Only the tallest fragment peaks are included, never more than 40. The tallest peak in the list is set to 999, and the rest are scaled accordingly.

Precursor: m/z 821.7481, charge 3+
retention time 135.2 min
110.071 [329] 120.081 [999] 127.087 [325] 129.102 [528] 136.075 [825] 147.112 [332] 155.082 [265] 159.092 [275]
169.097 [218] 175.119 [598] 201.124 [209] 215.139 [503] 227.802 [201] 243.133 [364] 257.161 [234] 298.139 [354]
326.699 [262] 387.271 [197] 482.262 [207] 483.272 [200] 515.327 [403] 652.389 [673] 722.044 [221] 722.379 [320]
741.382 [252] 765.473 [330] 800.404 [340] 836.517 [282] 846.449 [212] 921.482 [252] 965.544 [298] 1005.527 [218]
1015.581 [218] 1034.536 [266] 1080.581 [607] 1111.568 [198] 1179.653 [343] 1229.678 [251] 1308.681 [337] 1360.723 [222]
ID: LEGPGPAELYQEVDEAIHQLVR (confidence 0.90)
Calculated mass: 2462.2442 Da
Precursor error: -8.8 ppm
Intensity explained: 70%
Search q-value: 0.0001
Measured neutral mass: 2462.222 Da
Fragment matches:
110.07	H immonium
127.09	internal GP-CO
136.08	Y immonium
155.08	internal GP
169.10	internal PA
175.12	y1
215.14	a2
243.13	b2
257.16	y2-NH3
298.14	internal PAE
326.70	y5++
387.27	y3
483.27	y8++
515.33	y4
652.39	y5
722.04	y19+++
722.38	y19+++ isotope
765.47	y6
800.40	y13++
836.52	y7
846.45	b9-H2O
921.48	y15++
965.54	y8
1005.53	y17++
1080.58	y9
1179.65	y10
1308.68	y11

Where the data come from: Species of origin: Mus musculus. Digestion was done with trypsin. Fragmentation: HCD; instrument: Orbitrap Exploris 480.